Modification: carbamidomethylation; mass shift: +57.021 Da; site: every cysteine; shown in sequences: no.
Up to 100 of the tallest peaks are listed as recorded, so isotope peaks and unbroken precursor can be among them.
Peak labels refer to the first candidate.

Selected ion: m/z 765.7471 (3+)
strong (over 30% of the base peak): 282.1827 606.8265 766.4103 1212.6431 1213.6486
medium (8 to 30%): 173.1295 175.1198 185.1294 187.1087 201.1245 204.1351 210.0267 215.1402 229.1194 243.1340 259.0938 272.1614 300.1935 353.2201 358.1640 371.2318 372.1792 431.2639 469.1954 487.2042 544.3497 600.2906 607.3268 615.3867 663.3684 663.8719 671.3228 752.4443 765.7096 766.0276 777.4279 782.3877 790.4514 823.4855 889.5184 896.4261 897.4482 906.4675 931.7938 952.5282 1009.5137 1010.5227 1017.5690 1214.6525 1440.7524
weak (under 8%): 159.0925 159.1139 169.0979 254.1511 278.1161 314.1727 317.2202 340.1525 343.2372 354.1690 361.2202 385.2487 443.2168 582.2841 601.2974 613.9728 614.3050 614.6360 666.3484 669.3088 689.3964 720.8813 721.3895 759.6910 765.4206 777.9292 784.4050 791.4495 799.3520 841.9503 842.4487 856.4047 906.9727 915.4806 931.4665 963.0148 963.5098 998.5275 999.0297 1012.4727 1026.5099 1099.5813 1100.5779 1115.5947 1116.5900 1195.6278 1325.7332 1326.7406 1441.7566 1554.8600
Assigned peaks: y11 1212.6431, y11+i 1213.6486, y11^2 606.8265, b3-18 282.1827, y11^2+i 607.3268, internal SI 201.1245, internal SIA 272.1614, internal IA 185.1294, y12^2 663.3684, b2 187.1087, b4 371.2318, b3 300.1935, internal LEE 372.1792, y2 204.1351, y13 1440.7524, internal LE 243.1340, y4 431.2639, y14^2 777.4279, internal EE 259.0938, internal LD 229.1194, internal ELD 358.1640, internal EELD 487.2042, y8 823.4855, y11+2i 1214.6525, y7 752.4443, y16^2 906.4675, internal SI-28 173.1295, y9 952.5282, internal LE-28 215.1402, y6 615.3867, y12^2+i 663.8719, y5 544.3497, b4-18 353.2201, y3^2 159.1139, y12 1325.7332, y15^2 841.9503, y13^2 720.8813, internal ALEE 443.2168, y16^2+i 906.9727, y13+i 1441.7566, y10 1115.5947, internal SIAL 385.2487, internal SIA-18 254.1511, internal ALE 314.1727, y12+i 1326.7406, internal ELD-18 340.1525, y11-17 1195.6278, internal LEE-18 354.1690, y10+i 1116.5900, y18^2+i 999.0297, y13^2+i 721.3895, y14^2+i 777.9292, y17^2+i 963.5098, y15^2+i 842.4487, b2-18 169.0979, y17^2 963.0148, a4 343.2372, y18^2 998.5275, y3 317.2202
Shortlist:
1) VSIALEELDLPYEAHAINIGK (confidence 0.99)
Mods: none; Elemental formula: C104H167N25O33; Theoretical neutral mass: 2294.2158 Da; Precursor error: +1.6 ppm; Share of listed intensity explained: 68%; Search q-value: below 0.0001; Measured neutral mass: 2294.219 Da; Residues the ladder does not order: V1-S2, G20-K21

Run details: For digestion, trypsin was used. MS used: Q Exactive.